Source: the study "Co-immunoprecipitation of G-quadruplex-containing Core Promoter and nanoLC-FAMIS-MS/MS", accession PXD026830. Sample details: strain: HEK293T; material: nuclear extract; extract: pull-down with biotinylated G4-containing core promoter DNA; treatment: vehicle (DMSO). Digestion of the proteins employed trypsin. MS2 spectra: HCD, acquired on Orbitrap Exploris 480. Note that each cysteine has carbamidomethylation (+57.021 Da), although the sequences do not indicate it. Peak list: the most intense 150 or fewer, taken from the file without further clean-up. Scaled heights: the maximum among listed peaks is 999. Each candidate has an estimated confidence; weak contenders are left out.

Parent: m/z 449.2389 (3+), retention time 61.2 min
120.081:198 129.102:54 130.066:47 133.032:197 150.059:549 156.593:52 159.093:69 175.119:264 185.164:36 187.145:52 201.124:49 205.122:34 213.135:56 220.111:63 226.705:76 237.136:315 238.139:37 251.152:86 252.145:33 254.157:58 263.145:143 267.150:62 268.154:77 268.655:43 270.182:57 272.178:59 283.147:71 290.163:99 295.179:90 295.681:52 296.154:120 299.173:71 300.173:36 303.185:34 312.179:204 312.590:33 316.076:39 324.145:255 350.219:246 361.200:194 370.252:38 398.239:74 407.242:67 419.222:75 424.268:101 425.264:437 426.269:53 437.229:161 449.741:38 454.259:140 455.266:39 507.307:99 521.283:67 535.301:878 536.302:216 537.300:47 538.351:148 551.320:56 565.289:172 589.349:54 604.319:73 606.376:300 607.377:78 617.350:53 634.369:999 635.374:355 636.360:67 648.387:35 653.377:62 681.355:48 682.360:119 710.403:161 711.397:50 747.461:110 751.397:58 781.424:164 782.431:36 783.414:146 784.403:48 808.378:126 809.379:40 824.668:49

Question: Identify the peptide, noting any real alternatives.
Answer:
1) HWLQAGDILHR 90%

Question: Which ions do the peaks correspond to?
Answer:
425.264 → y3
175.119 → y1
324.145 → b2
312.179 → y2
565.289 → b4
781.424 → y7
710.403 → y6
437.229 → b3
538.351 → y4
808.378 → b7
296.154 → a2
419.222 → b3-H2O
283.147 → b4^2
159.093 → immonium W
636.360 → y5-NH3
653.377 → y5
213.135 → y3^2
426.269 → y3+i
156.593 → y2^2
809.379 → b7+i
782.431 → y7+i